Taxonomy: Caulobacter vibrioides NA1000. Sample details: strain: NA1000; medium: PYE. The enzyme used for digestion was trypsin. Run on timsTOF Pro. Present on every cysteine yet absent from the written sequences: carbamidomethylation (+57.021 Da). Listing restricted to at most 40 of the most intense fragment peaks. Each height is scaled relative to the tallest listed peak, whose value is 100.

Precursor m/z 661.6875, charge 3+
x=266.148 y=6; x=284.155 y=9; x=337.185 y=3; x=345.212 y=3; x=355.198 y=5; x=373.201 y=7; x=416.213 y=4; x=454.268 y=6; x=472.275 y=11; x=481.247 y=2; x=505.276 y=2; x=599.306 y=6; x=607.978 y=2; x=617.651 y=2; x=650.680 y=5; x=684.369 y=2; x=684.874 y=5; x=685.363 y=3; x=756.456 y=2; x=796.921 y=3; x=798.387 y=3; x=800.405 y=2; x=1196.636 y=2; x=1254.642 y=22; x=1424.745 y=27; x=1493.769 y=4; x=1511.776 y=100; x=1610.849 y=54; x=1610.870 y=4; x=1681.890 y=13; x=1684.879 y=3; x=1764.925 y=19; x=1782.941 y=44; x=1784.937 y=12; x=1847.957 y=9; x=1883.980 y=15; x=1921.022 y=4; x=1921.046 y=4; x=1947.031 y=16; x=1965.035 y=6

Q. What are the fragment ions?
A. 416.213: y(4), 798.387: y(8), 599.306: y(12)²⁺, 1254.642: y(13), 684.369: y(14)²⁺, 1424.745: y(15), 1511.776: y(16), 1610.849: y(17), 1681.890: y(18), 1782.941: y(19), 1883.980: y(20), 373.201: b(4), 472.275: b(5), 1493.769: y(16)-H2O, 796.921: y(17)-H2O²⁺, 1764.925: y(19)-H2O, 284.155: b(3)-H2O, 355.198: b(4)-H2O, 454.268: b(5)-H2O, 345.212: a(4)

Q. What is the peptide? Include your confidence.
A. VTTAVSGLGGSVRPTPSPDGK, 0.99

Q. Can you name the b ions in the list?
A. b4 and b5.